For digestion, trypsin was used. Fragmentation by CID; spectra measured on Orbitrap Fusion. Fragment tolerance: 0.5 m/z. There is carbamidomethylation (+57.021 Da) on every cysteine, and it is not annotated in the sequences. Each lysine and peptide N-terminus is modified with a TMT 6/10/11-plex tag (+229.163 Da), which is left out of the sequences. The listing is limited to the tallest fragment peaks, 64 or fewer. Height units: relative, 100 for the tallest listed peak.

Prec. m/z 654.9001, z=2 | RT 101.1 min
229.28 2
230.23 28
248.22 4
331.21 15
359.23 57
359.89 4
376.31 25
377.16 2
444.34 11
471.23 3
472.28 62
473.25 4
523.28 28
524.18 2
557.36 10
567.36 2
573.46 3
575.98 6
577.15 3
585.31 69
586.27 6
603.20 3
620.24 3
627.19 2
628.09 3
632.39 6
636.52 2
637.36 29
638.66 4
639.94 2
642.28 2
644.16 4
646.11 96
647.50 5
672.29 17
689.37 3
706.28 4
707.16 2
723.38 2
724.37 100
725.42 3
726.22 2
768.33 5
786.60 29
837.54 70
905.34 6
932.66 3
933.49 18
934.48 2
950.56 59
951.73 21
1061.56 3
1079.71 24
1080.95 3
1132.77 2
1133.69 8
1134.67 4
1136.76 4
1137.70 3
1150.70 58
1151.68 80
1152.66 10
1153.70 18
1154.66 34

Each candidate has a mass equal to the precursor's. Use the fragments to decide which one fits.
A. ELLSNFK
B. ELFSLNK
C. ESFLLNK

ELLSNFK (A). Matched b and y ions stand at 12 for A, 8 for B and 6 for C.

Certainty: confident
Explained peaks:
| m/z | ion |
|---|---|
| 331.21 | a1 |
| 359.23 | b1 |
| 376.31 | y1 |
| 377.16 | y1 M+1 |
| 444.34 | a2 |
| 472.28 | b2 |
| 473.25 | b2 M+1 |
| 523.28 | y2 |
| 524.18 | y2 M+1 |
| 557.36 | a3 |
| 567.36 | b3-H2O |
| 585.31 | b3 |
| 586.27 | b3 M+1 |
| 620.24 | y3-NH3 |
| 637.36 | y3 |
| 646.11 | parent-H2O++ |
| 672.29 | b4 |
| 724.37 | y4 |
| 725.42 | y4 M+1 |
| 768.33 | b5-H2O |
| 786.60 | b5 |
| 837.54 | y5 |
| 932.66 | y6-H2O |
| 933.49 | b6 |
| 934.48 | b6 M+1 |
| 950.56 | y6 |
| 951.73 | y6 M+1 |